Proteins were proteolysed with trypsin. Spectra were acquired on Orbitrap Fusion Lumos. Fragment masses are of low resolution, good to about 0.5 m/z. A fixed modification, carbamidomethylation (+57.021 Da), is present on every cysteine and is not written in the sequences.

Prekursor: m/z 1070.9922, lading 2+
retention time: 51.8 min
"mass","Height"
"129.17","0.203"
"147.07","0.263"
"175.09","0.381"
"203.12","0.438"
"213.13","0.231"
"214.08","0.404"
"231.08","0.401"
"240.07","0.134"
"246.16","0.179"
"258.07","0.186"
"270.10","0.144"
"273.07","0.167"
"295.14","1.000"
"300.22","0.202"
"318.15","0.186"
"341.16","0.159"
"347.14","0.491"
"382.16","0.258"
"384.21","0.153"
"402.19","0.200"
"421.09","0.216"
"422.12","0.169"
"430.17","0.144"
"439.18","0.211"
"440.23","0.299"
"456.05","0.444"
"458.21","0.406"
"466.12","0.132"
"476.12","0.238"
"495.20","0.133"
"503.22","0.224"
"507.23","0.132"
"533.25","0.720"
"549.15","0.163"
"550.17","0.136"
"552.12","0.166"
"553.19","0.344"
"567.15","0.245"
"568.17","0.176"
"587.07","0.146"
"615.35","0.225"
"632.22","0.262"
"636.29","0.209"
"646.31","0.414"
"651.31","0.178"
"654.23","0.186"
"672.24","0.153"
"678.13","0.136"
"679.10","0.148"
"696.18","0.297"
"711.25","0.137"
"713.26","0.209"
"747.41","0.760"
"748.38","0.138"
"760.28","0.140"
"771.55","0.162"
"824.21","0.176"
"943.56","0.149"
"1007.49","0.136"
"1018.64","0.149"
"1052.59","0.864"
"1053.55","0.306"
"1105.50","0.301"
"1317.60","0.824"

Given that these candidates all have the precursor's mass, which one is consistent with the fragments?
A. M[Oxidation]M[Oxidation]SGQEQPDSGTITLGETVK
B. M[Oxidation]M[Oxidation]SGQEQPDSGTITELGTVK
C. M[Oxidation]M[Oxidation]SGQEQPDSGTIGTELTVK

A = M[Oxidation]M[Oxidation]SGQEQPDSGTITLGETVK.

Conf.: 0.99
Peak assignments: 147.07 is y1 +K, 246.16 is y2 +V, 347.14 is y3 +T, 476.12 is y4 +E, 533.25 is y5 +G, 646.31 is y6 +L, 747.41 is y7 +T, 1018.64 is y10 +GTI, 1105.50 is y11 +S, 553.19 is y11^2, 1317.60 is y13 +PD, 295.14 is b2 +M[Oxidation]M[Oxidation], 382.16 is b3 +S, 439.18 is b4 +G, 567.15 is b5 +Q, 696.18 is b6 +E, 824.21 is b7 +Q, 458.21 is y4-H2O, 943.56 is y9-H2O, 421.09 is b4-H2O, 549.15 is b5-H2O, 678.13 is b6-H2O, 679.10 is b6-NH3, 748.38 is y7 isotope